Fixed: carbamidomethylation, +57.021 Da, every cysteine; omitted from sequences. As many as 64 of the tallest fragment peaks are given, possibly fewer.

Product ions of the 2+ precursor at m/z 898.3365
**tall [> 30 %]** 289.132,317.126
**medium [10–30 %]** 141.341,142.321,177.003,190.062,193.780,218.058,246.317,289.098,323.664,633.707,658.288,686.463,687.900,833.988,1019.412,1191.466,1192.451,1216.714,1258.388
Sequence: CGVCQGDGSSCTHVTGN, leaning, 80%
Neutral mass: 1794.658 Da
Annotation: 1019.412 [y10], 1191.466 [y12], 218.058 [b2], 317.126 [b3], 190.062 [a2], 289.132 [a3], 289.098 [internal-CQ]

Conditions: Sample source (organism): Mus musculus. Conditions of this sample: strain: HEK293T (expression host); material: purified recombinant ADAMTSL2-Myc-6xHis protein. Cleaved with trypsin. For these measurements the instrument was Q Exactive and fragmentation was done by HCD.